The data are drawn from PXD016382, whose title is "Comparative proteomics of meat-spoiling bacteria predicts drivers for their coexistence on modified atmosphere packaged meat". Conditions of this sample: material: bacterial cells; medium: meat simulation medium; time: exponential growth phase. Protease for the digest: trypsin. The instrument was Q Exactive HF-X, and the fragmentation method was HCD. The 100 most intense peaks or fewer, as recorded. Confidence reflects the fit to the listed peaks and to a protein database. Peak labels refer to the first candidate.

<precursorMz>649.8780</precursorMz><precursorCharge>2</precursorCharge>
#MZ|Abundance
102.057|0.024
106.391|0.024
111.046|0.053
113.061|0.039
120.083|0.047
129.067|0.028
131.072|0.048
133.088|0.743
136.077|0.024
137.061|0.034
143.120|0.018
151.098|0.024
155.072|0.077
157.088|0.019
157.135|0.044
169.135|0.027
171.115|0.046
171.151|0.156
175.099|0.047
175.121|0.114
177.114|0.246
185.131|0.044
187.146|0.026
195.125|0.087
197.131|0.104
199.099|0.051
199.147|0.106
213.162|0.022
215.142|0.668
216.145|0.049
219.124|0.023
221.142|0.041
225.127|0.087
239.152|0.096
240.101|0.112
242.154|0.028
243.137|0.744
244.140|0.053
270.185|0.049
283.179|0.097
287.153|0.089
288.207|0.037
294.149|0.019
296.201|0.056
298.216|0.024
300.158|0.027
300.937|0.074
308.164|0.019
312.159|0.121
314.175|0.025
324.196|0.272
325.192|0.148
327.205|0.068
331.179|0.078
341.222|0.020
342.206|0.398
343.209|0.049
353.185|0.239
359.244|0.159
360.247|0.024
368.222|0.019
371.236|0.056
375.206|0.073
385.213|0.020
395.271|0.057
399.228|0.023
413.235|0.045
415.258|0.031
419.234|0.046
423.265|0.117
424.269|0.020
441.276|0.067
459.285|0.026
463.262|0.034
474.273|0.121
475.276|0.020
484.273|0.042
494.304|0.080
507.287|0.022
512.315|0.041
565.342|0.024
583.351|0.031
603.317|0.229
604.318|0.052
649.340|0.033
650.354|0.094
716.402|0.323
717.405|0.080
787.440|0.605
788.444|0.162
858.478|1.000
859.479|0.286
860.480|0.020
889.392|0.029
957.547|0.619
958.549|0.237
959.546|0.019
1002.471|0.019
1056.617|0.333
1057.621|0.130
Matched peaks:
175.121,y1
288.207,y2
359.244,y3
474.273,y4
603.317,y5
716.402,y6
787.440,y7
858.478,y8
957.547,y9
1056.617,y10
243.137,b2
342.206,b3
441.276,b4
512.315,b5
583.351,b6
225.127,b2-H2O
324.196,b3-H2O
423.265,b4-H2O
494.304,b5-H2O
565.342,b6-H2O
102.057,a1
215.142,a2
143.120,int. VA-CO
157.135,int. AL-CO
171.115,int. VA
171.151,int. VV-CO
185.131,int. AL
199.147,int. VV
213.162,int. IV
242.154,int. VAA
270.185,int. VVA
300.158,int. DAL
314.175,int. ALE
341.222,int. VVAA
385.213,int. AALE
216.145,a2+i
244.140,b2+i
343.209,b3+i
360.247,y3+i
424.269,b4-H2O+i
475.276,y4+i
604.318,y5+i
717.405,y6+i
788.444,y7+i
859.479,y8+i
860.480,y8+2i
958.549,y9+i
959.546,y9+2i
1057.621,y10+i
Peptide call: EIVVAALEDALR (prob. 0.99)
Mods: none | Calculated monoisotopic mass: 1297.7242 Da | Error: +13.3 ppm | Bonds covered: 10 of 11 | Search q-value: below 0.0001 | Source protein: Transcription termination/antitermination protein NusA (nusA, A0A9Q3SXR6) | Protein positions: 21-32 | Taxon: Leuconostoc gasicomitatum | Neutral mass: 1297.741 Da | Order taken from the database: E1-I2